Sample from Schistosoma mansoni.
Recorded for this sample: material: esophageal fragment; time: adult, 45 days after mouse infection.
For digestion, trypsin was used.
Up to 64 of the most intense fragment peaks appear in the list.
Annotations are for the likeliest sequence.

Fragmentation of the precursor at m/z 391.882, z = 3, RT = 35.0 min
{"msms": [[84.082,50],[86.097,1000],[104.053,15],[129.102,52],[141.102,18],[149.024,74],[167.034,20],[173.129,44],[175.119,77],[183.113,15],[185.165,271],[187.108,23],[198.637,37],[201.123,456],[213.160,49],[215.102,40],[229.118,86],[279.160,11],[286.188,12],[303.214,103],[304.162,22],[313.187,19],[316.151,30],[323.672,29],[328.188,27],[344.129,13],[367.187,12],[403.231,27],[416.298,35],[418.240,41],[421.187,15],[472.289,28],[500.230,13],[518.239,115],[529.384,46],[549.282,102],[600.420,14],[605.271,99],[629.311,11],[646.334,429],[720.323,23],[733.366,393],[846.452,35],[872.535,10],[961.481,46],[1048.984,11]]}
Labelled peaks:
303.214  y2 +RK
418.240  y3 +D
549.282  y4 +M
646.334  y5 +P
323.672  y5^2
733.366  y6 +S
367.187  y6^2
846.452  y7 +I
961.481  y8 +D
213.160  b2 +LV
328.188  b3 +D
129.102  y1-18
286.188  y2-17
629.311  y5-17
185.165  a2
173.129  internal-IS-28
183.113  internal-IS-18
187.108  internal-VD-28
201.123  internal-IS
215.102  internal-VD
229.118  internal-DI
316.151  internal-DIS
344.129  internal-PMD
500.230  internal-PMDR
84.082  imm K-17
86.097  imm L/I
104.053  imm M
Possible peptides: {"LVDISPMDRK": "confident"}
Formula: C50H88N14O16S; Calculated mass: 1172.6223 Da; Residues the ladder does not order: L1-V2, R9-K10
Another precursor seems to contribute: RKPISLGNTAILKR, charge 4, m/z 392.50; its peaks: y1 175.119, y3 416.298, y4 529.384, y5 600.420, y8 872.535